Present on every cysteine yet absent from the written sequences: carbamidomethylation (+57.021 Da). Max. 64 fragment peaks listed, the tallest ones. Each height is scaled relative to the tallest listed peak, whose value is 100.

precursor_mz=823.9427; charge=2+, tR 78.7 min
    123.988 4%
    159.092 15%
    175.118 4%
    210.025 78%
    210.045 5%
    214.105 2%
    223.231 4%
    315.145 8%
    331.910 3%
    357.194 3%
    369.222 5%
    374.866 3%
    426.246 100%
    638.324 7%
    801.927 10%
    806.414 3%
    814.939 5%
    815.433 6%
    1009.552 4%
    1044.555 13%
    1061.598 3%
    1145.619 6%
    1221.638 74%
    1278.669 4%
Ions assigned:
159.092: imm W
175.118: y1
315.145: WQ internal
357.194: b3
369.222: y3
426.246: y4
638.324: y6
814.939: parent-H2O(2+)
815.433: parent-NH3(2+)
1009.552: b9
1044.555: y10-NH3
1061.598: y10
1145.619: y11-NH3
1221.638: b11
1278.669: b12
Assignment: VAWQTPVARPDGPPR (confidence 0.90)
Elemental formula: C74H115N23O20; Precursor mass error: +1.2 ppm; Explained intensity: 70%; Bond coverage: 6 of 14; Stretches of unproven order: V1-W3, Q4-T5, P6-R9, P10-D11

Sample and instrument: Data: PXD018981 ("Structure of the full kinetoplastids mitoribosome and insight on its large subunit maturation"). The study covers Leishmania tarentolae and Trypanosoma cruzi cruzi. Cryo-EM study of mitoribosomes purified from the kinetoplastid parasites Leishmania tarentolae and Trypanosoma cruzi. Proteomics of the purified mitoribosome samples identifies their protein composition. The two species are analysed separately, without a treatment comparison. Proteins were proteolysed with trypsin. Instrument = Q Exactive.